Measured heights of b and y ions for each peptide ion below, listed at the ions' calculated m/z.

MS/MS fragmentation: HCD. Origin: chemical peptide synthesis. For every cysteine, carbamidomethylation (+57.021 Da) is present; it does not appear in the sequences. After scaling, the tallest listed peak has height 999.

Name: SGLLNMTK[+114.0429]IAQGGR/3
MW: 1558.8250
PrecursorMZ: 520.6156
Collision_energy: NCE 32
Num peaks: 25
145.061 70 b2
175.119 60 y1
232.140 90 y2
244.632 20 y5²⁺
258.145 370 b3
289.162 310 y3
371.229 50 b4
417.220 490 y4
422.243 100 y7²⁺
472.767 150 y8²⁺
480.253 10 b8²⁺
485.272 40 b5
488.258 999 y5
538.287 140 y9²⁺
595.309 130 y10²⁺
601.342 629 y6
616.312 50 b6
651.851 90 y11²⁺
708.393 10 y12²⁺
717.360 20 b7
843.480 150 y7
944.527 180 y8
959.498 50 b8
1075.568 60 y9
1189.611 20 y10

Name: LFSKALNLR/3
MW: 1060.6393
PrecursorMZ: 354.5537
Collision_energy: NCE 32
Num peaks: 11
175.119 110 y1
261.160 10 b2
288.203 60 y2
357.735 100 y6²⁺
401.251 90 y7²⁺
402.246 130 y3
474.785 20 y8²⁺
515.330 320 y4
586.367 999 y5
714.462 210 y6
801.494 170 y7

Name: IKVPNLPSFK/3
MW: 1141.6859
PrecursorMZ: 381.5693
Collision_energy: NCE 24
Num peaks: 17
147.113 70 y1
239.637 290 y4²⁺
242.186 50 b2
276.679 110 b5²⁺
294.181 110 y2
296.179 30 y5²⁺
333.221 40 b6²⁺
341.255 80 b3
381.213 250 y3
381.747 30 b7²⁺
401.727 50 y7²⁺
478.266 999 y4
515.308 110 y9²⁺
552.350 380 b5
591.350 40 y5
665.434 60 b6
802.446 90 y7

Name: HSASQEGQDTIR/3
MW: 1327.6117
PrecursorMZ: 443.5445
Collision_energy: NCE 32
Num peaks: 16
175.119 450 y1
225.098 340 b2
256.117 40 b5²⁺
288.203 200 y2
296.135 230 b3
320.638 80 b6²⁺
349.149 30 b7²⁺
383.167 400 b4
389.251 539 y3
504.278 999 y4
511.226 480 b5
632.336 370 y5
640.269 130 b6
689.358 719 y6
697.290 60 b7
818.400 190 y7